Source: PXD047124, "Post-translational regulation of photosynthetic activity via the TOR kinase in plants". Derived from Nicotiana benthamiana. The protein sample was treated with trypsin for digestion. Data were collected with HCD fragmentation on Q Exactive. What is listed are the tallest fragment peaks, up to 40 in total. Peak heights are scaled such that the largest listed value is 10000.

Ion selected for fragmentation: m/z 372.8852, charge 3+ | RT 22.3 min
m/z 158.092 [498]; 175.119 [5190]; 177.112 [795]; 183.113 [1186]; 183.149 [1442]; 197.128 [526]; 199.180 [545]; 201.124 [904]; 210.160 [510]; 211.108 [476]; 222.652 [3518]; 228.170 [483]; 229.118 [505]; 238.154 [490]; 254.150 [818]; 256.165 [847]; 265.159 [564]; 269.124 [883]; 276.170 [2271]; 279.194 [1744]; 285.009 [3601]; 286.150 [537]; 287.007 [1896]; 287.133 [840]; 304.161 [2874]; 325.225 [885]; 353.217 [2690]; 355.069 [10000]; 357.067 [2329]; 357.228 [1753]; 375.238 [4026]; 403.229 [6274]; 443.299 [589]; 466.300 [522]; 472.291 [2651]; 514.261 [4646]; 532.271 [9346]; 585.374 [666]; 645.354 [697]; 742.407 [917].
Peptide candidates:
1) FKVPIEVER	high
Molecular formula: C52H85N13O14
Monoisotopic mass: 1115.6339 Da
Precursor error: -0.1 ppm
Explained intensity: 57%
Bonds covered: 7 of 8
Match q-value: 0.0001
Observed mass: 1115.634 Da
Order not shown by the fragments: F1-K2
Interpreted peaks: y1-NH3 (158.092), y1 (175.119), internal VP (197.128), internal EV-CO (201.124), internal EV-H2O (211.108), internal KV (228.170), internal EV (229.118), b2 (276.170), y2-H2O (286.150), y2-NH3 (287.133), y2 (304.161), internal KVP (325.225), b3-H2O (357.228), b3 (375.238), y3 (403.229), b4 (472.291), y4-H2O (514.261), y4 (532.271), b5 (585.374), y5 (645.354), y6 (742.407)